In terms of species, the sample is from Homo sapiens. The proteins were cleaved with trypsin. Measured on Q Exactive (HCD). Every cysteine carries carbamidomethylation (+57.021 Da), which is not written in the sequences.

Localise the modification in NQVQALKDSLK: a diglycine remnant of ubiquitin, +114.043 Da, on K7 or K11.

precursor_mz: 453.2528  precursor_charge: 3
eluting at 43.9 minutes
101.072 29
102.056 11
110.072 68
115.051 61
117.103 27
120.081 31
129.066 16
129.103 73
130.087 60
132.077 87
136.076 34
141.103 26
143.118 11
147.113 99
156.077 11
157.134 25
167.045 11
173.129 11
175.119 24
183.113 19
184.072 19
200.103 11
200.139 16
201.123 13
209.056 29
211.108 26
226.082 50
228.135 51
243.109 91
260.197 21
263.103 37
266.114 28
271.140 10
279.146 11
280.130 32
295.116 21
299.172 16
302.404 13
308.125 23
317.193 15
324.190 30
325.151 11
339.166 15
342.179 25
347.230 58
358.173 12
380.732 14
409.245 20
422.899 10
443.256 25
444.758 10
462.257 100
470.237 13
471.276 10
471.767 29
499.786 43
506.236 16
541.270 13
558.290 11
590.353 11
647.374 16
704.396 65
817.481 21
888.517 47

The observation of y1 at 147.113, y3 at 347.230 and y4 at 462.257 is consistent with K7 and inconsistent with K11. The modification is assigned to K7: NQVQALK(gg)DSLK.

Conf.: confident, 99%
Interpreted peaks: y1 at 147.113, y2 at 260.197, y3 at 347.230, y4 at 462.257, y5 at 704.396, y6 at 817.481, y6(2+) at 409.245, y7 at 888.517, y7(2+) at 444.758, b2 at 243.109, b3 at 342.179, b4 at 470.237, b5 at 541.270, y1-18 at 129.103, y1-17 at 130.087, y8-18(2+) at 499.786, b2-17 at 226.082, b3-17 at 325.151, int VQA at 299.172, int LK(gg)DS at 558.290, imm(Q) at 101.072